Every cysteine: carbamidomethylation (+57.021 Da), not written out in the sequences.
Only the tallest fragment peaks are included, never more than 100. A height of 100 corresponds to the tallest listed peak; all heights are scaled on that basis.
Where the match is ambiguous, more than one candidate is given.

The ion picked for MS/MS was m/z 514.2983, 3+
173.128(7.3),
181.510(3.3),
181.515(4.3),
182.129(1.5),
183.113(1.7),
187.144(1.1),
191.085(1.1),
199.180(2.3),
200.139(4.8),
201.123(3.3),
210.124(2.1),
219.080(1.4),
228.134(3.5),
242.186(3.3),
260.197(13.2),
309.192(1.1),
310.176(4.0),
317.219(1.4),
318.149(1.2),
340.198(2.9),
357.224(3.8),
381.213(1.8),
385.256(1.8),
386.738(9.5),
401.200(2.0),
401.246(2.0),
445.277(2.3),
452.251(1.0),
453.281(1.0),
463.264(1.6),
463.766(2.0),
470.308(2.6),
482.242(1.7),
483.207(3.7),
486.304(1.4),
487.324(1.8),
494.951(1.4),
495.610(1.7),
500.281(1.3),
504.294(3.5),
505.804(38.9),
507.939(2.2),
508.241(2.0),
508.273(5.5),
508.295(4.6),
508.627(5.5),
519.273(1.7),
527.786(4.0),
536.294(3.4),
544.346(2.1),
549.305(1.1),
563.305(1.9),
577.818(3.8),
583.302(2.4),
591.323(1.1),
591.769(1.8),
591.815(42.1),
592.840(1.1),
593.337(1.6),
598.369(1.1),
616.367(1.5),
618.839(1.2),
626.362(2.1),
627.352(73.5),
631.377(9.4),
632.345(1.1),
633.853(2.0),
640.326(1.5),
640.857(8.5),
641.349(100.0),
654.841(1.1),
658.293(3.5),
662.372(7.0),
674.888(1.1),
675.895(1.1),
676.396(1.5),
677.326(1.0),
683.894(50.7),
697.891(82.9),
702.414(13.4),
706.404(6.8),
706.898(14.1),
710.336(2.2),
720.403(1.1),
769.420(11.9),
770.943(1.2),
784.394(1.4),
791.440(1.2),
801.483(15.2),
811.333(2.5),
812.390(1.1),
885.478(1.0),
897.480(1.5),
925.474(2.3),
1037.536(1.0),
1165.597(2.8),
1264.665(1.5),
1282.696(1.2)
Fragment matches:
260.197  y2 +LK
487.324  y5 +AGV
616.367  y6 +E
386.738  y7++ +R
536.294  y10++ +PSD
592.840  y11++ +L
201.123  b2 +SI
357.224  b3 +R
470.308  b4 +L
769.420  b7 +PSD
463.264  b8++ +R
527.786  b9++ +E
563.305  b10++ +A
591.815  b11++ +G
641.349  b12++ +V
697.891  b13++ +L
242.186  y2-H2O
662.372  y12-NH3++
183.113  b2-H2O
340.198  b3-NH3
453.281  b4-NH3
1037.536  b9-NH3
519.273  b9-NH3++
1165.597  b11-NH3
583.302  b11-NH3++
1264.665  b12-NH3
632.345  b12-H2O++
173.128  a2
508.295  parent-H2O+++
508.627  parent-NH3+++
770.943  parent++
228.134  int AGV
Peptide matches: {"SIRLPSDREAGVLK": 0.99}
Mods: none; Chemical formula: C66H117N21O21; Protein match: RRM domain-containing protein (CHLRE_06g275100v5, A0A2K3DNK6); Position in protein: 377-390; Taxon: Chlamydomonas reinhardtii; Neutral mass: 1539.873 Da; Residues whose order the peaks leave open: S1-I2, P5-D7

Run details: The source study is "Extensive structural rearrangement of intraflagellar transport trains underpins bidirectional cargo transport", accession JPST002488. Sample from Chlamydomonas reinhardtii. Conditions of this sample: strain: CC-4422 (dhc1b-3, mt+); genotype: dhc1b-3 temperature-sensitive dynein-2 heavy chain mutant; material: cilia; treatment: 34 °C for 10 hours, in situ DSSO cross-linking; medium: Tris-acetate-phosphate (TAP); extract: DSSO cross-linked peptides, size exclusion chromatography fraction; fraction: SEC B12. Cleavage enzyme: trypsin. Instrument used: Orbitrap Eclipse.